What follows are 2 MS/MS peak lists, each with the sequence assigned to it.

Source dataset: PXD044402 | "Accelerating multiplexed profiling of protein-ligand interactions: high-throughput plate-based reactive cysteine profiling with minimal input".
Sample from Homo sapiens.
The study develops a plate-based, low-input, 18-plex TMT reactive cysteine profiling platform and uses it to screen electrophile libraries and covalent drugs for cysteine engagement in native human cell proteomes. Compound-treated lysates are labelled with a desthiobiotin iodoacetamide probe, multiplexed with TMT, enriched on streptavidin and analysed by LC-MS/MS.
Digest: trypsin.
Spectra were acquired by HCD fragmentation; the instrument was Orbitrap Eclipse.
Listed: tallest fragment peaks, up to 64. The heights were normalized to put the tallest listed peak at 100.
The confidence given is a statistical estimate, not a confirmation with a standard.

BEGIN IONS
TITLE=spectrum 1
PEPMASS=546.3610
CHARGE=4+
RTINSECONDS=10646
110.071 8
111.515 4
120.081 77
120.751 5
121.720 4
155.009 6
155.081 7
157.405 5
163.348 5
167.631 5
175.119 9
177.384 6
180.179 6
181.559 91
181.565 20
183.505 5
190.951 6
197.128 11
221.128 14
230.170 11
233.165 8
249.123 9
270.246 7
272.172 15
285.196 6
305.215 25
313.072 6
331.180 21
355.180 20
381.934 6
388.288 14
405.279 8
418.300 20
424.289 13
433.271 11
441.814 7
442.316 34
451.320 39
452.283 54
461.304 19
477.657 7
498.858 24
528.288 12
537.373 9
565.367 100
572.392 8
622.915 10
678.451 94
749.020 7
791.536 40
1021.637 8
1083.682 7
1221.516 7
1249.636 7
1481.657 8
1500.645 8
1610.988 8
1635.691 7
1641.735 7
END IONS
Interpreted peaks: 120.081 imm(F), 221.128 internal FT-CO, 249.123 internal FT, 305.215 cleaved tag, 381.934 y4^3, 424.289 a1, 442.316 y2^2, 451.320 y1, 452.283 b1, 498.858 y3^2, 537.373 a2, 565.367 b2, 572.392 y4^2, 622.915 y5^2, 678.451 b3, 791.536 b4, 1021.637 b6-H2O
Assignment: (+304.21)-FLLLFTFLK(+304.21)K(+304.21) [0.99]
Mods: a TMTpro tag on the N-terminus, a TMTpro tag on K9 and a TMTpro tag on K10
Formula: C91[13C]21H179N15[15N]6O21
Backbone bonds with an ion: 9 of 9
Neutral mass: 2181.415 Da

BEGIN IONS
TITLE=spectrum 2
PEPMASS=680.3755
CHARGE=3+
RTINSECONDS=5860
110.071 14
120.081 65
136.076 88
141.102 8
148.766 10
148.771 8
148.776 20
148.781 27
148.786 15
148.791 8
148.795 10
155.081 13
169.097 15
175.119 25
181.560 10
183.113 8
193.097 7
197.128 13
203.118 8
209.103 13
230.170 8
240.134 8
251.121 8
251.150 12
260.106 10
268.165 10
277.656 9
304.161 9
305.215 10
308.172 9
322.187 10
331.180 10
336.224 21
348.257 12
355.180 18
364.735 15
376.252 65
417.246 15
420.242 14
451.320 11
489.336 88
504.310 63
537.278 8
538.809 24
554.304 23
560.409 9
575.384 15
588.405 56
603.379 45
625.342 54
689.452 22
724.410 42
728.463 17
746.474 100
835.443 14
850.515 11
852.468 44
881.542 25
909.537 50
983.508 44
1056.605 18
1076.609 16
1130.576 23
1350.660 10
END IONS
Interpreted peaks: 110.071 imm(H), 120.081 imm(F), 136.076 imm(Y), 175.119 y1, 209.103 internal AH, 251.150 internal HL, 260.106 internal MQ, 277.656 y4^2, 304.161 y2, 305.215 cleaved tag, 308.172 internal VAH, 322.187 internal AHL, 348.257 a1, 376.252 b1, 417.246 y3, 489.336 b2, 537.278 y4-NH3, 554.304 y4, 560.409 a3, 588.405 b3, 625.342 y5, 689.452 b4, 724.410 y6, 728.463 b5-H2O, 746.474 b5, 835.443 y7-NH3, 852.468 y7, 881.542 a6, 909.537 b6, 983.508 y8, 1056.605 b7, 1130.576 y9, 1350.660 y11
Assignment: (+304.21)-ALVTGYFMQVAHLER [0.99]
Mods: a TMTpro tag on the N-terminus
Formula: C87[13C]7H148N22[15N]2O24S
Backbone bonds with an ion: 14 of 14
Neutral mass: 2038.105 Da